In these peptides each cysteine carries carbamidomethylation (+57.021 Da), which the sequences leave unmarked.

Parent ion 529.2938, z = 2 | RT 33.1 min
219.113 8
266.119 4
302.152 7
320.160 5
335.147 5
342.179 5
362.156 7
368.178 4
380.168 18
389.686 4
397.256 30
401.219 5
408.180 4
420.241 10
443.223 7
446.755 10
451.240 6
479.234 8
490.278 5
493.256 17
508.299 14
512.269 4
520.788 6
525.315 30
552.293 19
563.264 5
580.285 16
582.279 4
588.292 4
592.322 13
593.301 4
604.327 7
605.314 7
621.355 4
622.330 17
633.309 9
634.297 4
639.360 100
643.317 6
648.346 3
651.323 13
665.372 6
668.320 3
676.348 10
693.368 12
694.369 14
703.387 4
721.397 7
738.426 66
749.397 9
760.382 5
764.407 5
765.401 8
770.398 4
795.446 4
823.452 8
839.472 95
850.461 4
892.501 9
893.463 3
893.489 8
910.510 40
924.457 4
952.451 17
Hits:
* FATVNQHLK - very strong, 99%
Chemical formula: C48H76N14O13
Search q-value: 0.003
Residues whose order the peaks leave open: H7-K9
Annotation: 397.26 -> y3+; 525.32 -> y4+; 639.36 -> y5+; 738.43 -> y6+; 839.47 -> y7+; 420.24 -> y7++; 910.51 -> y8+; 219.11 -> b2+; 320.16 -> b3+; 622.33 -> y5-NH3+; 721.40 -> y6-NH3+; 892.50 -> y8-H2O+; 893.49 -> y8-NH3+; 446.76 -> y8-H2O++; 302.15 -> b3-H2O+; 401.22 -> b4-H2O+; 643.32 -> b6-H2O+; 893.46 -> b8-H2O+; 342.18 -> int(VNQ); 380.17 -> int(NQH); 443.22 -> int(TVNQ); 479.23 -> int(VNQH); 493.26 -> int(NQHL)

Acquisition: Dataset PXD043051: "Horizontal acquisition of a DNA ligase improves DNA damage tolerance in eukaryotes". Sample organism: Adineta vaga. Sample details: material: whole animal soluble protein extract. The proteins were cleaved with trypsin. Instrument | timsTOF Pro.